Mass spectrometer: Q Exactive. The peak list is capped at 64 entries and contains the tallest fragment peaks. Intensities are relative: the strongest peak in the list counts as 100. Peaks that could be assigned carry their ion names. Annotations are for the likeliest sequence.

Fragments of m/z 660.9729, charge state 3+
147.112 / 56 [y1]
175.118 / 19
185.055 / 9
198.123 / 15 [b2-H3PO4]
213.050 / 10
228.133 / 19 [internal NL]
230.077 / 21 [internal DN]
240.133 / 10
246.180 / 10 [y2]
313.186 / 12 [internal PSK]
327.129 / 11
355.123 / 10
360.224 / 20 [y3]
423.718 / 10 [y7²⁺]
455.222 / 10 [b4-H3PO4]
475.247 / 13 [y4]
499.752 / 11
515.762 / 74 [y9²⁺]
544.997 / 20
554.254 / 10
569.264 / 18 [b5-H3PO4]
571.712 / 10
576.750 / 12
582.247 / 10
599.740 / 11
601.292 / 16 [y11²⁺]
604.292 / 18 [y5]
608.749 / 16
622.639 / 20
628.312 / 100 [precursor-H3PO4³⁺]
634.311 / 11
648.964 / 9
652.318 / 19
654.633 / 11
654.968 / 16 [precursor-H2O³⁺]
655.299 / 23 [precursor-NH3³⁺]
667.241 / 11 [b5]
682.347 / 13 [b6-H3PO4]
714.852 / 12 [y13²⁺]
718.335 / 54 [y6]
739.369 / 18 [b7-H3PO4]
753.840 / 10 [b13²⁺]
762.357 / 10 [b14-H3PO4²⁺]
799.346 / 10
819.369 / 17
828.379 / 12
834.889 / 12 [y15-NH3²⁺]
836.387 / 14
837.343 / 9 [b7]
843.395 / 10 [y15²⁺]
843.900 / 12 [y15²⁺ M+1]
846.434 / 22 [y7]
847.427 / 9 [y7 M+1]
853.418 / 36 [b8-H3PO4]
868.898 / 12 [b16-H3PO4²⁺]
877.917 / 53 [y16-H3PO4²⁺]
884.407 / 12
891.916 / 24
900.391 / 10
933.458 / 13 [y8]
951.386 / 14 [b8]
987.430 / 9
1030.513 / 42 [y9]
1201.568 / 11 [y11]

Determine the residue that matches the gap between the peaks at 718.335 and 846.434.
That is a gap of 128.099, so it matches lysine (K) (residue mass 128.095).

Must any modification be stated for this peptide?
Yes, modified as follows: phosphorylation on S2.

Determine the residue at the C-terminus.
That is lysine (K).

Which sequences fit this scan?
  KS[Phospho]QENLGNPSKNEDNVK - 99%

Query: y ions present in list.
y1, y2, y3, y4, y5, y6, y7, y8, y9, y11, y13 and y15.

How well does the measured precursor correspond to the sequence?
Calc. m/z 660.9723, error +1.0 ppm.